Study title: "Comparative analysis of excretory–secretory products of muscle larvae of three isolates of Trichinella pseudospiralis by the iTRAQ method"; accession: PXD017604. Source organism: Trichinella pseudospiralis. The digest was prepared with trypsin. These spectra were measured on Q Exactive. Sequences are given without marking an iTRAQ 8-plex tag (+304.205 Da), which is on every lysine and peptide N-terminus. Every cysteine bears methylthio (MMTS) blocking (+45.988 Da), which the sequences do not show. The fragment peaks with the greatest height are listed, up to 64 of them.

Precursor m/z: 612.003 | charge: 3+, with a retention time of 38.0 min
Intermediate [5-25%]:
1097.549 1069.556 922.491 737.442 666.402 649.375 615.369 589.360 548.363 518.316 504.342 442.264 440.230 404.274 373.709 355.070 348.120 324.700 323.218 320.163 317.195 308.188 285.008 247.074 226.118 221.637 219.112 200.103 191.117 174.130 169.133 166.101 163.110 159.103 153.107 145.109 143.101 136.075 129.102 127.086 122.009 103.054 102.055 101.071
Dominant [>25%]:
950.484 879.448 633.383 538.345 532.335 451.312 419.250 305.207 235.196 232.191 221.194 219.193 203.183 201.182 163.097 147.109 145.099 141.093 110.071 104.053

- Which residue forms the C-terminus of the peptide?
  K = lysine.

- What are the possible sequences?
  NLTMDAFAQSK
Probability correct: 0.99

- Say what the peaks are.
  - imm(Q), 101.071
- imm(M), 104.053
- int AF-CO, 191.117
- int AQ, 200.103
- int AF, 219.112
- int MD, 247.074
- cleaved tag, 305.207
- y3-H2O++, 324.700
- int TMD, 348.120
- b1, 419.250
- y1, 451.312
- a2, 504.342
- b2, 532.335
- y2, 538.345
- b3-H2O, 615.369
- b3, 633.383
- y3-NH3, 649.375
- y3, 666.402
- y4, 737.442
- b5, 879.448
- a6, 922.491
- b6, 950.484
- a7, 1069.556
- b7, 1097.549

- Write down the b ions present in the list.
  b1, b2, b3, b5, b6 and b7.

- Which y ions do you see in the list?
  y1, y2, y3 and y4.

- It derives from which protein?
  Malate dehydrogenase, cytoplasmic (MDH1, A0A0V0Y2S0), residues 302 to 312.

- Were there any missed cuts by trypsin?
  Missed cleavages: none.